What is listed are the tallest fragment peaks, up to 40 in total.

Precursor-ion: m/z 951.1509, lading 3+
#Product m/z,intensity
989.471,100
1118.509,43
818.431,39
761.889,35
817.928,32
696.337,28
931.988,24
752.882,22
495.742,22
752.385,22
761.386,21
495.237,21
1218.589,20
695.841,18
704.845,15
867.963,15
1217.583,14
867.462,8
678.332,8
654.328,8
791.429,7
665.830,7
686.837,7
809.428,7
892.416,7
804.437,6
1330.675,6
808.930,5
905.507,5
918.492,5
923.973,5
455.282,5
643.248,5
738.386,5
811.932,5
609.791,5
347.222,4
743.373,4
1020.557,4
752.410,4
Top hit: LHGPC[Carbamidomethyl]LIIDSNSTILVEPGC[Carbamidomethyl]QAEVTK [0.90]
Chemical formula: C122H203N33O41S2 | Calculated mass: 2850.4256 Da | Cleavages seen: 9 of 25 | Source protein: 5-oxoprolinase (OPLAH, O14841) | Protein's organism: Homo sapiens | Measured neutral mass: 2850.431 Da | Order not shown by the fragments: L1-L6, I8-S12, G19-K26
Peak annotations:
455.28  LIID internal
495.24  y9++
495.74  y9++ M+1
643.25  PGC[Carbamidomethyl]QAE internal
654.33  b12++
665.83  y12++
678.33  b6
695.84  b13-H2O++
696.34  b13-NH3++
704.85  b13++
752.39  b14-H2O++
752.88  b14-NH3++
761.39  b14++
761.89  b14++ M+1
791.43  b7
808.93  b15-H2O++
809.43  b15-NH3++
817.93  b15++
818.43  b15++ M+1
867.46  b16++
867.96  b16++ M+1
892.42  y8
931.99  b17++
989.47  y9
1118.51  y10
1217.58  y11
1218.59  y11 M+1
1330.68  y12

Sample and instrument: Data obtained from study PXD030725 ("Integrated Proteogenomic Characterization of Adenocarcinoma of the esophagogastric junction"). The sample was sourced from Homo sapiens. The protease used was trypsin. Spectra from autoflex.